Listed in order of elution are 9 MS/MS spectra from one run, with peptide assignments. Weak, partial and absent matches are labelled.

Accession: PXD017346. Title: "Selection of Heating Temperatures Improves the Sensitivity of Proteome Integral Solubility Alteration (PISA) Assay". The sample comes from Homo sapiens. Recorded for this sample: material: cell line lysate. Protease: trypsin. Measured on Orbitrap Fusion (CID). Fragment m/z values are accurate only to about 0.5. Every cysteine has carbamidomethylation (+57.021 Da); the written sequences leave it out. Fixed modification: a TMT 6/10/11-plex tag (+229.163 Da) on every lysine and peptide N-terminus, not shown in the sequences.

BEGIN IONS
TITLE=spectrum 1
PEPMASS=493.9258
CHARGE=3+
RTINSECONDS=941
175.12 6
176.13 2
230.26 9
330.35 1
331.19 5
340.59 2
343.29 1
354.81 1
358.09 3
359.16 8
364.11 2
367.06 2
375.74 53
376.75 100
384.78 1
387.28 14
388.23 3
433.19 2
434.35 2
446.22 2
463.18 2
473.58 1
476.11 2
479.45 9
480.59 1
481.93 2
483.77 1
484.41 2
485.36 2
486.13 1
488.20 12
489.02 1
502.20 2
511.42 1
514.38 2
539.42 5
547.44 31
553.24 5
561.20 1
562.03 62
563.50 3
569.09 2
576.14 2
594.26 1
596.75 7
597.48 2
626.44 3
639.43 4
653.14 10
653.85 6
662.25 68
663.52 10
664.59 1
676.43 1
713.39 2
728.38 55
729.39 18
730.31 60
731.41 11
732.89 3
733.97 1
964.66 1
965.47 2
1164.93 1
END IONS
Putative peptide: LNGTDPEDVIR with a sodium ion in place of a proton (+21.982 Da); the site is not settled
Posterior probability: 0.90
Peaks accounted for:
175.12  y1
375.74  y6^2
387.28  y3
388.23  y3 iso1
488.20  precursor-H2O^3
547.44  b8^2
596.75  b9^2
653.14  y5 or b10^2
730.31  b5
731.41  b5 iso1

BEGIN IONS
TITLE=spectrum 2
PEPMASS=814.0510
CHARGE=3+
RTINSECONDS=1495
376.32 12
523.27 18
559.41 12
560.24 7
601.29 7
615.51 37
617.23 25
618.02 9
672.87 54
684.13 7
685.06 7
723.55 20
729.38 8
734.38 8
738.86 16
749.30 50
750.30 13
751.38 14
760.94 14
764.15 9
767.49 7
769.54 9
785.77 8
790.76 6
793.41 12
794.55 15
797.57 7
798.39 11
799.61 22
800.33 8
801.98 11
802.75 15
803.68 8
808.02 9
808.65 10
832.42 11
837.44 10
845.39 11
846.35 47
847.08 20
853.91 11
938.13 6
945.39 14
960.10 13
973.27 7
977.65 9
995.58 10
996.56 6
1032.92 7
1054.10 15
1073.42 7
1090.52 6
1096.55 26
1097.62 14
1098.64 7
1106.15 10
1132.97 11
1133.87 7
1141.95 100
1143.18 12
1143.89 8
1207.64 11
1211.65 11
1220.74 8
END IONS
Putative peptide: SQSTTFNPDDMSEPEFK, carrying a sodium ion in place of a proton (+21.982 Da) at an undetermined site
Posterior probability: 0.40
Peaks accounted for:
376.32  y1
523.27  y2
615.51  b9^2
672.87  b10^2
723.55  y10^2
729.38  b11-H2O^2
734.38  b5
749.30  y4
750.30  y4 iso1
808.02  precursor-H2O^3
837.44  b13-H2O^2
846.35  b13^2
853.91  y12^2
995.58  b7
996.56  b7 iso1
1032.92  b16^2
1096.55  y7
1097.62  y7 iso1
1211.65  y8

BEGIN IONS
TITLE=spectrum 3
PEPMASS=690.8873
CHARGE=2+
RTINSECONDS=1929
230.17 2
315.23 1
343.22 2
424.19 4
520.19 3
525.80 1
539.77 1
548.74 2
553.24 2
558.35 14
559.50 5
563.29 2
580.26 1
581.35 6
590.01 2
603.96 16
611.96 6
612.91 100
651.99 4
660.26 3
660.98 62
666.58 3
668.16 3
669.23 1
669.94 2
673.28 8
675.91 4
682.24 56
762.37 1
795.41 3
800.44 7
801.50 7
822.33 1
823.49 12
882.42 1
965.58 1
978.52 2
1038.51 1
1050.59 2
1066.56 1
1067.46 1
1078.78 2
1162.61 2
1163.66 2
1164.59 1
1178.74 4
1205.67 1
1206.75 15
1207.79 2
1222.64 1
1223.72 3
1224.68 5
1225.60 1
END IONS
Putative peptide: LSELEAALQR and a sodium ion in place of a proton (+21.982 Da), position not fixed by the fragments
Posterior probability: 0.90
Species: Homo sapiens
Peaks accounted for:
343.22  b1
558.35  y5
559.50  y5 iso1
581.35  b3
666.58  a4
682.24  precursor-H2O^2
795.41  a5
800.44  y7
823.49  b5
965.58  b7
1078.78  b8
1178.74  a9
1206.75  b9
1207.79  b9 iso1

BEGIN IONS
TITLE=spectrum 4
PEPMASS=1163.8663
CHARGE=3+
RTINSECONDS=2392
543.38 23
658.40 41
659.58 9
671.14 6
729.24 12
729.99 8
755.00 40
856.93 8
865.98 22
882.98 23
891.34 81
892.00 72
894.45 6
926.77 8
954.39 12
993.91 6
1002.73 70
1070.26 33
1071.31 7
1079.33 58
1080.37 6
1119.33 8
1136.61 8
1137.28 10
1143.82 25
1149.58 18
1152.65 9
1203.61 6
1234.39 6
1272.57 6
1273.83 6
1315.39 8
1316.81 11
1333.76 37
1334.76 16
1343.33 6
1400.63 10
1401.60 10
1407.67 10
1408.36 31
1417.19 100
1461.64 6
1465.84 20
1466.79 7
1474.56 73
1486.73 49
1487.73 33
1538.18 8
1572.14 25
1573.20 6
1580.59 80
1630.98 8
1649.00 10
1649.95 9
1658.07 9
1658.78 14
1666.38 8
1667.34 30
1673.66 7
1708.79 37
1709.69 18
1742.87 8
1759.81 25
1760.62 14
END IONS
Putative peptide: TPDDFLNSVDEMDTGDTINQSTLPSQQNR and a sodium ion in place of a proton (+21.982 Da), position not fixed by the fragments
Posterior probability: 0.40
Peaks accounted for:
543.38  b3
658.40  b4
659.58  b4 iso1
865.98  b13^2
1002.73  b16^2
1079.33  y19^2
1136.61  y20^2
1272.57  y11
1333.76  b10
1334.76  b10 iso1
1343.33  y24^2
1407.67  y25-H2O^2
1474.56  y26^2
1486.73  y13
1487.73  y13 iso1
1580.59  y28^2
1742.87  y16-NH3
1759.81  y16
1760.62  y16 iso1

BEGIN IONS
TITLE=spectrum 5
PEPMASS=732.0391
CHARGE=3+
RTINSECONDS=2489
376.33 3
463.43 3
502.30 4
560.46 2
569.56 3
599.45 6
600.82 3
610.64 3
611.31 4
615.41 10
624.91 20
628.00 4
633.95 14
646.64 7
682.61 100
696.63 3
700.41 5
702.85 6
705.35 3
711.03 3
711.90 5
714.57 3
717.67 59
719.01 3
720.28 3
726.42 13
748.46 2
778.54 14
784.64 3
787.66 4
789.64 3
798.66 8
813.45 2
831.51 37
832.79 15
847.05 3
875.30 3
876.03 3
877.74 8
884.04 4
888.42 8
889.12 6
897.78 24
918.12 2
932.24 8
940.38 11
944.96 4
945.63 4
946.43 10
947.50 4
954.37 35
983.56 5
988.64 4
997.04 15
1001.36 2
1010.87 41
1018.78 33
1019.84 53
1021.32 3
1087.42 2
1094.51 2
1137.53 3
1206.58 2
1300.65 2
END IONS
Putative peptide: GNTLYVYGEDMTPTLLR with a sodium ion in place of a proton (+21.982 Da) (unlocalised)
Posterior probability: 0.90
Species: Homo sapiens
Peaks accounted for:
599.45  y5
615.41  b4
624.91  b9^2
682.61  b10^2
726.42  precursor-H2O^3
778.54  b5
831.51  y7
897.78  y15^2 or b14^2
946.43  y8
947.50  y8 iso1
954.37  y16^2 or b15^2
1010.87  b16^2
1137.53  y10-NH3
1300.65  y11-NH3

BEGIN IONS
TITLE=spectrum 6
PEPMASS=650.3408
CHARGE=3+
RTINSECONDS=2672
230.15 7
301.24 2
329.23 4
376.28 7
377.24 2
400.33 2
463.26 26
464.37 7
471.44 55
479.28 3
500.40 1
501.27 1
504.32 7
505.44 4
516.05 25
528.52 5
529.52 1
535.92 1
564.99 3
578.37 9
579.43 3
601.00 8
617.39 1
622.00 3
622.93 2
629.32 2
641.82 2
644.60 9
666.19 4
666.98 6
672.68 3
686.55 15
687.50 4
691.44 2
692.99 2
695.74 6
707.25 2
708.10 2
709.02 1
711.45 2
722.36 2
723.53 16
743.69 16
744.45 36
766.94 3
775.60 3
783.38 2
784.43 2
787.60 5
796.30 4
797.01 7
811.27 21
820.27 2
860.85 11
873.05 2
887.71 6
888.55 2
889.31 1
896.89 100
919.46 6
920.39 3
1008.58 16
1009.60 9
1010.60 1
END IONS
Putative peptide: VAQYMADVLEDSK, carrying a sodium ion in place of a proton (+21.982 Da) at an undetermined site
Posterior probability: 0.90
Species: Homo sapiens
Peaks accounted for:
301.24  a1
329.23  b1
376.28  y1
377.24  y1 iso1
400.33  b2
463.26  y2
464.37  y2 iso1
516.05  b7^2
578.37  y3
579.43  y3 iso1
644.60  precursor-H2O^3
686.55  b10^2
707.25  y4
743.69  b11^2
775.60  y11^2
787.60  b12^2
811.27  y12^2
919.46  y6
920.39  y6 iso1

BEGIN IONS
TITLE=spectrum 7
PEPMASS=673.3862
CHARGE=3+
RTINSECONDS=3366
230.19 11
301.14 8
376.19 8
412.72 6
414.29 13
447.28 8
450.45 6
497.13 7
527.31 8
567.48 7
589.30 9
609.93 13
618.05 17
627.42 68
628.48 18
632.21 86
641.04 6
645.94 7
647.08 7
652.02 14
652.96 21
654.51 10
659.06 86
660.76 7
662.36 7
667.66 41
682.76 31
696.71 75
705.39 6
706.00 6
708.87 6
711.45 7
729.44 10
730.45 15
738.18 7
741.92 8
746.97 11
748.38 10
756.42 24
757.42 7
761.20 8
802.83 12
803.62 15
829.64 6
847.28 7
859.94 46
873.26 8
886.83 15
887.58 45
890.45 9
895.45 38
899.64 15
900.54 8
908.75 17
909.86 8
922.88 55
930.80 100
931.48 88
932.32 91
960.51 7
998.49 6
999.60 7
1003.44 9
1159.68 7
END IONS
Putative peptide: AILTTIGVLEEPLGNAR + a sodium ion in place of a proton (+21.982 Da) (site open)
Posterior probability: 0.90
Species: Homo sapiens
Peaks accounted for:
301.14  b1
414.29  b2
527.31  b3
589.30  y11^2
627.42  y6
632.21  b10^2
667.66  precursor-H2O^3
696.71  b11^2
711.45  b5-H2O
729.44  b5
756.42  y7
757.42  y7 iso1
802.83  y15^2
859.94  y16^2
890.45  y8-NH3
899.64  b7
900.54  b7 iso1
922.88  b16^2
1159.68  y11-NH3

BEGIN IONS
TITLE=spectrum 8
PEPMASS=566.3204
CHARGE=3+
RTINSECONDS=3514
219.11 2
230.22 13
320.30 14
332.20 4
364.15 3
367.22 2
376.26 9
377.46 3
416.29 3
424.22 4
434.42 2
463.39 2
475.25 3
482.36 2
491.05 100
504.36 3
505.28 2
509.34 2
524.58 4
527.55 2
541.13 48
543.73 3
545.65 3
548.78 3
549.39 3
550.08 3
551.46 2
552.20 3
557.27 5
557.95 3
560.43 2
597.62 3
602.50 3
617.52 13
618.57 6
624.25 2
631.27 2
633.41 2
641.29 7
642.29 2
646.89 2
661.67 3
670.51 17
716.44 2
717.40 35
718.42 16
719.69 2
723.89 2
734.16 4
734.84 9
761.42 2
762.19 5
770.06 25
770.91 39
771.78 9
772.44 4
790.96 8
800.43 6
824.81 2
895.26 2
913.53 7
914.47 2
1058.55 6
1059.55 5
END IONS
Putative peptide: WWDIIDIQK, carrying a sodium ion in place of a proton (+21.982 Da) at an undetermined site
Posterior probability: 0.90
Species: Homo sapiens
Peaks accounted for:
376.26  y1
416.29  b1
434.42  y5^2
491.05  y6^2
504.36  y2
541.13  b6^2
602.50  b2
617.52  y3
618.57  y3 iso1
717.40  b3
718.42  b3 iso1

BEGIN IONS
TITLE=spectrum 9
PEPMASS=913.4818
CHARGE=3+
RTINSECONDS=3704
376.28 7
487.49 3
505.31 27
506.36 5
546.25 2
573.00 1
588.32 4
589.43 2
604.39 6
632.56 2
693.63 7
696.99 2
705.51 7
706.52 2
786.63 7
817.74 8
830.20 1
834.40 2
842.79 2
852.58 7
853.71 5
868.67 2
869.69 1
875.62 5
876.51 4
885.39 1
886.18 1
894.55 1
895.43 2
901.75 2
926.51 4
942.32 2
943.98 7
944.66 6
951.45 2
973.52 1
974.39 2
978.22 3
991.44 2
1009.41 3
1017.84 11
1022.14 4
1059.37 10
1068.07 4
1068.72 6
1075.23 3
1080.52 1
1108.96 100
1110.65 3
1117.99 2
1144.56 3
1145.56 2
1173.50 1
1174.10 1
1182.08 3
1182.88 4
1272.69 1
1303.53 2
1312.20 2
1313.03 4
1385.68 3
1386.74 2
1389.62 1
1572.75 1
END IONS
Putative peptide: GGSDPETTGIQIWSEVFTVEK
Posterior probability: 0.99
Mass error: +0.7 ppm; Cleavages seen: 9 of 20; Species: Homo sapiens
Peaks accounted for:
376.28  y1
505.31  y2
506.36  y2 iso1
604.39  y3
705.51  y4
706.52  y4 iso1
786.63  b13^2
852.58  y5
853.71  y5 iso1
943.98  b16^2
974.39  b8
1017.84  b17^2
1059.37  b18-H2O^2
1068.07  b18^2
1108.96  b19-H2O^2
1144.56  b10
1182.08  b20^2
1385.68  b12
1386.74  b12 iso1